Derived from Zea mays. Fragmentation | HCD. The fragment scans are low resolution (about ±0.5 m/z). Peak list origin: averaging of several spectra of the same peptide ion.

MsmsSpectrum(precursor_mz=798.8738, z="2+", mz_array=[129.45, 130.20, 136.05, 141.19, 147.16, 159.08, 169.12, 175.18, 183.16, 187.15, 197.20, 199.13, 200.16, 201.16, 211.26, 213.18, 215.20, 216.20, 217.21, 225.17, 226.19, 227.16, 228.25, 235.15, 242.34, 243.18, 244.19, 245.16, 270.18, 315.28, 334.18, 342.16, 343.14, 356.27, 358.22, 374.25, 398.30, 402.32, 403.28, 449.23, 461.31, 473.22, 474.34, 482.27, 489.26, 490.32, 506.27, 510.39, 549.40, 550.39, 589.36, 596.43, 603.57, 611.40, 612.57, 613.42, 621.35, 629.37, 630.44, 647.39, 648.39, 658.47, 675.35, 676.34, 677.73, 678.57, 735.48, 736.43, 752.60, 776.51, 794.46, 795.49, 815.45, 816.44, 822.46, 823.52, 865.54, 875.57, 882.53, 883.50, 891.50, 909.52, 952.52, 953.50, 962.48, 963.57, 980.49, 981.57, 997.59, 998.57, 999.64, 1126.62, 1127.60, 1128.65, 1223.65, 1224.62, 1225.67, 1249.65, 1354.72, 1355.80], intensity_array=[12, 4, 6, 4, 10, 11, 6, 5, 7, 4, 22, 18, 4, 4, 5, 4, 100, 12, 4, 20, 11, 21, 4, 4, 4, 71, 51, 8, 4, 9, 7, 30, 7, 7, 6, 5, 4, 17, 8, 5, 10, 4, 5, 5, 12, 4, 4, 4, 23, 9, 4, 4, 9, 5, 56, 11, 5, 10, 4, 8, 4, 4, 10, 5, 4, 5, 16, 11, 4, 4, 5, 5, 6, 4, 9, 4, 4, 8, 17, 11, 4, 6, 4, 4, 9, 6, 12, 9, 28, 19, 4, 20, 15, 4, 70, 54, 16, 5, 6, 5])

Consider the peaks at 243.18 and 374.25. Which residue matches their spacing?
The gap amounts to 131.07; the matching residue is methionine (M) at residue mass 131.04.

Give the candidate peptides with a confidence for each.
ELMPEDFWFSAPK
Conf.: secure

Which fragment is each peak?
{"a2": 215.20, "b2": 243.18, "y10": 1223.65, "y10²⁺": 612.57, "y10 M+1": 1224.62, "y8": 997.59, "y5": 549.40, "y2-NH3": 227.16, "b2-H2O": 225.17, "y9": 1126.62, "y8 M+1": 998.57, "y4": 402.32, "y7": 882.53, "y6": 735.48, "y9 M+1": 1127.60, "y8-NH3": 980.49, "y7 M+1": 883.50, "immonium W": 159.08, "y1": 147.16, "y3": 315.28, "y10-H2O²⁺": 603.57, "y5 M+1": 550.39, "y8-NH3 M+1": 981.57, "b3-H2O": 356.27, "y11": 1354.72, "b3": 374.25, "y11 M+1": 1355.80, "y7-NH3": 865.54}

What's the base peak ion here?
The signal at m/z 215.20 is annotated a2: the first 2 residues (EL), charge 1+, minus CO.

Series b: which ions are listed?
b2 and b3.

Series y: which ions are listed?
y1, y3, y4, y5, y6, y7, y8, y9, y10 and y11.